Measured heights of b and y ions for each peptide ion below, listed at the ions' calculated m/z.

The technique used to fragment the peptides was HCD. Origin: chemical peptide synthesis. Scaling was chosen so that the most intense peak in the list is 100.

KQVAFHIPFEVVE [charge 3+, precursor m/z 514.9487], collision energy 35
148.060 [100] [y1] 599.324 [87] [b10++] 824.478 [63] [b7] 247.129 [30] [y2] 648.859 [24] [b11++]
534.803 [20] [b9++] 711.394 [14] [b6] 412.742 [12] [b7++] 356.200 [9] [b6++] 461.269 [9] [b8++]
1197.641 [8] [b10] 574.335 [5] [b5] 257.161 [2] [b2] 427.266 [2] [b4] 1296.710 [2] [b11]

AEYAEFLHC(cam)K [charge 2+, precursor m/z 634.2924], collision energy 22
534.253 [100] [y8++] 201.087 [34] [b2] 904.435 [34] [y7] 1067.498 [34] [y8] 833.397 [30] [y6]
307.143 [27] [y2] 704.355 [27] [y5] 364.150 [24] [b3] 444.202 [24] [y3] 598.774 [14] [y9++]
557.286 [13] [y4] 961.441 [13] [b8] 435.187 [12] [b4] 564.230 [9] [b5] 711.298 [6] [b6]
147.113 [5] [y1] 452.721 [5] [y7++] 824.383 [5] [b7] 1121.472 [5] [b9] 417.202 [1] [y6++]

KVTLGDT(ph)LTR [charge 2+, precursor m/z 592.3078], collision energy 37
175.119 [100] [y1] 389.251 [71] [y3] 956.445 [71] [y8] 228.171 [53] [b2] 742.313 [41] [y6]
276.167 [35] [y2] 855.397 [29] [y7] 329.218 [18] [b3] 1009.497 [18] [b9] 1055.513 [18] [y9]

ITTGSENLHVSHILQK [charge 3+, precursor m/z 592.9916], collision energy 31
781.918 [100] [y14++] 832.442 [62] [y15++] 731.394 [37] [y13++] 215.139 [30] [b2] 725.430 [22] [y6]
961.558 [22] [y8] 388.255 [20] [y3] 702.883 [19] [y12++] 275.171 [16] [y2] 824.499 [15] [y7]
147.113 [12] [y1] 594.846 [9] [y10++] 1188.685 [7] [y10] 501.340 [6] [y4] 638.398 [5] [y5]
695.360 [5] [b13++] 659.367 [3] [y11++] 1074.642 [3] [y9] 481.283 [2] [y8++] 1276.628 [2] [b12]